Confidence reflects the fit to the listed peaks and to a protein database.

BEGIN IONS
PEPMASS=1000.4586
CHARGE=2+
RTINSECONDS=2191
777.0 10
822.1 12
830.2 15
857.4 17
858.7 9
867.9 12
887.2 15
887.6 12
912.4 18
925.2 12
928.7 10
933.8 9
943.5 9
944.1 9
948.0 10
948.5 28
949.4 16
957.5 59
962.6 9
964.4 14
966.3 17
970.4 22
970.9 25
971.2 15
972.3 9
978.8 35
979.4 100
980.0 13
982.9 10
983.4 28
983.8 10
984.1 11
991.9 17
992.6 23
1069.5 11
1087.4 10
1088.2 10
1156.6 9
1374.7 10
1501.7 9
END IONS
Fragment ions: y9+ (1069.5) | y10+ +S (1156.6) | y13+ +ESE (1501.7) | y8-H2O+ (964.4)
Match: SKVLAESESSAFEDQC[+57.0215]GR, probability 60%

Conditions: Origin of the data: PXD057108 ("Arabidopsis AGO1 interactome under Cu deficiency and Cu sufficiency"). Taxonomy: Arabidopsis thaliana. Sample conditions: strain: Col-0; material: seedlings; time: 12 days growth; extract: Strep-Tactin affinity purification of TST-AGO1 complexes. Protease used: trypsin. MS instrument: Orbitrap Fusion | fragmentation: CID. Expect fragment mass errors of up to 0.5 m/z.